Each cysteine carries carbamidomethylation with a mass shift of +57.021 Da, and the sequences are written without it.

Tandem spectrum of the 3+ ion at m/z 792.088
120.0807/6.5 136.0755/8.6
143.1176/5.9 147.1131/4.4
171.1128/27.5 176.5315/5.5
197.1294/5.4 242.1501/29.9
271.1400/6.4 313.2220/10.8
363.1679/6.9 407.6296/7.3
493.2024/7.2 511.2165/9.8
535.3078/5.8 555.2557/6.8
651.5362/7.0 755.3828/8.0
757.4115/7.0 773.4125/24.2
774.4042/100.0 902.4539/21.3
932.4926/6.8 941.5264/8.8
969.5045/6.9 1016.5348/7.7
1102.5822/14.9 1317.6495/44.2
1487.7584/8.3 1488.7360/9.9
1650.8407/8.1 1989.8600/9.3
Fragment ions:
555.2557  y5
755.3828  y7 +TV
902.4539  y8 +F
1102.5822  y10 +SL
1317.6495  y12 +SQ
1487.7584  y14 +GI
1650.8407  y15 +Y
171.1128  b2 +VA
242.1501  b3 +A
143.1176  a2
271.1400  int GAAA
363.1679  int AAYG
120.0807  Imm-F
136.0755  Imm-Y
Leading candidate: VAAVIGAAAYGISQSLFTVEGGHR
ID confidence: highly likely, 90%
Modified residues: none
Calculated monoisotopic mass: 2373.2441 Da
Cleavages seen: 9 of 23
Observed mass: 2373.242 Da

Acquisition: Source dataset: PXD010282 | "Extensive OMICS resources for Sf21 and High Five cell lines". The study's record names Spodoptera frugiperda and Trichoplusia ni. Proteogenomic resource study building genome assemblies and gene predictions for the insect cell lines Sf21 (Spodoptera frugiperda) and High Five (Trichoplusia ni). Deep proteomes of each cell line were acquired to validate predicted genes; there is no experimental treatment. Recorded for this sample: strain: High Five; material: cells; extract: tryptic peptides, high pH reversed-phase prefractionated; method: MaxQuant Andromeda peak list, HCD FTMS. Digestion of the proteins employed trypsin. Note that fragments of known charge are reported as if singly charged.